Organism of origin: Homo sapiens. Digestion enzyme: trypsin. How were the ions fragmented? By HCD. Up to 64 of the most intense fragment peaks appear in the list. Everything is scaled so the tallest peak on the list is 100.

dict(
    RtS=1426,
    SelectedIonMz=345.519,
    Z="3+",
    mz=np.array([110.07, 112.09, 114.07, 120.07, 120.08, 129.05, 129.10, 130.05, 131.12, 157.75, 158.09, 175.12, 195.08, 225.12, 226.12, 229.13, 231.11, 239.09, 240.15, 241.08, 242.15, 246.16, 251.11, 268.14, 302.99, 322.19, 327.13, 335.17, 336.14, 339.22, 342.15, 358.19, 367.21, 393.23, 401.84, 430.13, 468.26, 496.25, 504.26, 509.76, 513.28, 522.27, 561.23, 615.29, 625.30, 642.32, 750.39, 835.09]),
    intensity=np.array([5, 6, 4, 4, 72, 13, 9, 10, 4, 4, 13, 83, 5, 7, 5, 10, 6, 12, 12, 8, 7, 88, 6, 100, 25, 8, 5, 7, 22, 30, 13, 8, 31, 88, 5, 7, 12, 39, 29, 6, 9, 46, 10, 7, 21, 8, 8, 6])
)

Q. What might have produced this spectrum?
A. QRVEQ(+0.98)FAR
Probability: 99%

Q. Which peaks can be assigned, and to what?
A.
112.09  imm(R-NH3)
120.08  imm(F)
158.09  y1-NH3
175.12  y1
229.13  y2-NH3
246.16  y2
268.14  b2-NH3
367.21  b3-NH3
393.23  y3
496.25  b4-NH3
504.26  y4-H2O
513.28  b4
522.27  y4
642.32  b5
750.39  y6

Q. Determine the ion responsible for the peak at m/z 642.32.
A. The peak at m/z 642.32 belongs to b5, i.e. the first 5 residues (QRVEQ), charge 1+.